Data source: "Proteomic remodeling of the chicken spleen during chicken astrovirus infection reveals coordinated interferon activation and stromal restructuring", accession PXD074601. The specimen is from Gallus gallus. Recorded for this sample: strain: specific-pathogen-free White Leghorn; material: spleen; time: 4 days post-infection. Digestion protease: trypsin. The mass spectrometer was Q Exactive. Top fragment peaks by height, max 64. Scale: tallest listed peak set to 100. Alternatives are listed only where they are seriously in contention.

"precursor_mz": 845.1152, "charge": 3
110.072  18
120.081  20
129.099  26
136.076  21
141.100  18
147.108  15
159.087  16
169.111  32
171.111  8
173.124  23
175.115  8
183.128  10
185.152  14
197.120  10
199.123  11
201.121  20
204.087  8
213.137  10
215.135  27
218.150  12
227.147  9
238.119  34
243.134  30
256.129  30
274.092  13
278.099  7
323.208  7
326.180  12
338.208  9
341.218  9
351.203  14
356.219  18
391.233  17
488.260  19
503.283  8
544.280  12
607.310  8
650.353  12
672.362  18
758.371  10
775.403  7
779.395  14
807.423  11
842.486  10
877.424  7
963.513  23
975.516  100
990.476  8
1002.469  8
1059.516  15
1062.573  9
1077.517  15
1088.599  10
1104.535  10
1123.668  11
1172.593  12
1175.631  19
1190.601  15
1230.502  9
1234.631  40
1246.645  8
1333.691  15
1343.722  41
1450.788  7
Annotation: y2+ +AK (218.150) | y5+ +AVD (503.283) | y6+ +F (650.353) | y7+ +E (779.395) | y9+ +PV (975.516) | y9++ (488.260) | y10+ +L (1088.599) | y11+ +S (1175.631) | y13+ +PA (1343.722) | y13++ (672.362) | b2+ +VT (201.121) | b12+ (1077.517) | b13+ +I (1190.601) | b12-H2O+ (1059.516) | b13-H2O+ (1172.593) | internal PAS-H2O (238.119) | internal PAS (256.129) | internal PVEFA (544.280) | imm F (120.081) | imm Y (136.076)
Match: VTASGPGLSSYGIPASLPVEFAVDAK
Reliability: 90%
Other possibilities: none
Precursor mass error: +5.0 ppm
Share of listed intensity explained: 43%
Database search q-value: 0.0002
Apparently also in the isolation window: EILVGDVGVTVTDPFK/2 at m/z 844.96, with b2+ (243.134) | b3+ (356.219) | y3+ (391.233) | y5+ (607.310) | y7+ (807.423) | y9+ (963.513) | y12+ (1234.631) | y13+ (1333.691)